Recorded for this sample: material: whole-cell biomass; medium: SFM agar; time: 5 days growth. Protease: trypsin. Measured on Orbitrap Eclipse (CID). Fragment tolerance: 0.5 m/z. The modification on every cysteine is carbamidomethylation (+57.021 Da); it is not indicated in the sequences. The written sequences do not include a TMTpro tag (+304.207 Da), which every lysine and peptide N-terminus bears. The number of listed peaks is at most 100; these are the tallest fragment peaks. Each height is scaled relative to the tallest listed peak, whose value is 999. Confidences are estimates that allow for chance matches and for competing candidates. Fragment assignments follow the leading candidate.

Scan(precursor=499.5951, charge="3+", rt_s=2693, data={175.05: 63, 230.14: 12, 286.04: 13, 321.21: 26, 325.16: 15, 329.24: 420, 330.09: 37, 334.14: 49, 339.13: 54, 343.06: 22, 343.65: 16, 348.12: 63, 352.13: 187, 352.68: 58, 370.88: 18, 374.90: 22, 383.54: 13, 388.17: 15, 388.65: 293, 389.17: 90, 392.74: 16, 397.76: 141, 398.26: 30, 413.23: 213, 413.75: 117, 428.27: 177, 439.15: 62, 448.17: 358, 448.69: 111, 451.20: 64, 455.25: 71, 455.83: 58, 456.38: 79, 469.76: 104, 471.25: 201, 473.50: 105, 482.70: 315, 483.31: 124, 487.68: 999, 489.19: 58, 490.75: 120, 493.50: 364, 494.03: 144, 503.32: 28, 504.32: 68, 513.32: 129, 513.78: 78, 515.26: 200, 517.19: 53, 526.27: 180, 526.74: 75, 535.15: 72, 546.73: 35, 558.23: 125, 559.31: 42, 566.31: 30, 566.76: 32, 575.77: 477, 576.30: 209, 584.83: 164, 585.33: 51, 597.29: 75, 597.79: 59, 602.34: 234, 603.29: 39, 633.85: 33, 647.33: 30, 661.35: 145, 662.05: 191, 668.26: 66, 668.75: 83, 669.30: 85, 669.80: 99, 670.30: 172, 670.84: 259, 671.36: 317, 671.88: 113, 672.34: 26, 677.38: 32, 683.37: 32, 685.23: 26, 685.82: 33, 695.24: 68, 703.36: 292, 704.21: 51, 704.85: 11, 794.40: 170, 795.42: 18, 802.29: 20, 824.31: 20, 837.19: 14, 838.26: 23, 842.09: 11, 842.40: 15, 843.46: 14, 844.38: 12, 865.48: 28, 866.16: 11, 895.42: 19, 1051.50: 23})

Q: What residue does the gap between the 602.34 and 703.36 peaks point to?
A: Measured gap 101.02 versus residue mass 101.05: a match to threonine (T).

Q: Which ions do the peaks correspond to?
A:
175.05  y1
329.24  y3
428.27  y4
515.26  y5
602.34  y6
703.36  y7
352.13  y7²⁺
695.24  b3
794.40  b4
895.42  b5
448.17  b5²⁺
584.83  b8²⁺
662.05  b10²⁺
677.38  b3-H2O
482.70  b6-H2O²⁺
1051.50  b7-H2O
526.27  b7-H2O²⁺
575.77  b8-H2O²⁺
566.31  a2
493.50  parent-H2O³⁺
603.29  y6 iso1
704.21  y7 iso1
795.42  b4 iso1

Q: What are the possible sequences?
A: CETVTSSVPGR (prob. 99%)

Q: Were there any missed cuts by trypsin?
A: No missed sites.

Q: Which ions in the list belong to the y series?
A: y1, y3, y4, y5, y6 and y7.

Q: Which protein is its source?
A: FAD-binding domain-containing protein (KY5_0682c, A0A291Q1T5), residues 148 to 158.

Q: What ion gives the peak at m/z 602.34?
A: The ion at m/z 602.34 is y6, corresponding to the last 6 residues (SSVPGR), charge 1+.